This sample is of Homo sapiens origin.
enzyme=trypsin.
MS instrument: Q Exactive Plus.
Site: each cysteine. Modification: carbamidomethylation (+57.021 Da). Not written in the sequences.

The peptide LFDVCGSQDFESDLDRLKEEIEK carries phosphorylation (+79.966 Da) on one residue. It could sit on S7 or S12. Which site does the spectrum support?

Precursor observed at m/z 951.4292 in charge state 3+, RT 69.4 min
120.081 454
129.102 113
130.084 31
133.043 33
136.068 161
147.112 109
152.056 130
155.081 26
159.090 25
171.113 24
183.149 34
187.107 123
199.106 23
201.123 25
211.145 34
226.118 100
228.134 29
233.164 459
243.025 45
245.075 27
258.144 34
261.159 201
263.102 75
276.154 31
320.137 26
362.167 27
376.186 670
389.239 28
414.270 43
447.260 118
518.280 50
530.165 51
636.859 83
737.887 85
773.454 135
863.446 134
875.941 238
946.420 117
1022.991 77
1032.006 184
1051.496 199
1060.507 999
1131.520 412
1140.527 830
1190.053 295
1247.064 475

The modification sits at S7, so the peptide is LFDVCGS(ph)QDFESDLDRLKEEIEK. Fits S7, not S12: y12++ at 737.887 and y14++ at 875.941.

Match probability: 99%
Marked peaks: 1060.507 y18-H3PO4++, 1140.527 y19-H3PO4++, 376.186 b3, 233.164 a2, 120.081 immonium F, 1190.053 y20-H3PO4++, 875.941 y14++, 261.159 b2, 1032.006 y17-H3PO4++, 129.102 y1-H2O, 147.112 y1, 737.887 y12++, 636.859 y10++, 263.102 internal FD, 518.280 y4, 258.144 y2-H2O, 133.043 immonium C(cam), 130.084 y1-NH3, 276.154 y2, 389.239 y3, 362.167 internal FDV